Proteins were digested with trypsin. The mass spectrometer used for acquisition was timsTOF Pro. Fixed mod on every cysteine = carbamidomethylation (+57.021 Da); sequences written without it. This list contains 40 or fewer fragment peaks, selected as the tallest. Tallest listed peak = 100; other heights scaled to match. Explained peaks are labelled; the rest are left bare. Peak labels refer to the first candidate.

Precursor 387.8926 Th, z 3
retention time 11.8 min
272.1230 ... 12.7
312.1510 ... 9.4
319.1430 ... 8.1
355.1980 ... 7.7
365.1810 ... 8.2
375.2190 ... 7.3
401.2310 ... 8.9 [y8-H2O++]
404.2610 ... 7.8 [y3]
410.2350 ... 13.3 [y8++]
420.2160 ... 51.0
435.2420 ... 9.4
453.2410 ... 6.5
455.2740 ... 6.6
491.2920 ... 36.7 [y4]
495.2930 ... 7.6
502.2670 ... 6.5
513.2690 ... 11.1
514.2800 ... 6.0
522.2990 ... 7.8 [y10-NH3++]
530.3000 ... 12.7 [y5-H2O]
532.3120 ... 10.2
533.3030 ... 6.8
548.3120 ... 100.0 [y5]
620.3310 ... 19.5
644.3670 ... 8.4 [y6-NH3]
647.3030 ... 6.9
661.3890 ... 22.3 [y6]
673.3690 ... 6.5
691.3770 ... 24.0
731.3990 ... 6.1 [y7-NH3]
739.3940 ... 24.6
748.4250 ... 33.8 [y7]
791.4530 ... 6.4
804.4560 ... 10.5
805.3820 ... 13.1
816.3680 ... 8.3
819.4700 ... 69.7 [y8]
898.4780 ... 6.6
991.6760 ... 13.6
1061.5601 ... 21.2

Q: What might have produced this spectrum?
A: TQIASIGSTRK 99%

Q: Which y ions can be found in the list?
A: y3, y4, y5, y6, y7 and y8.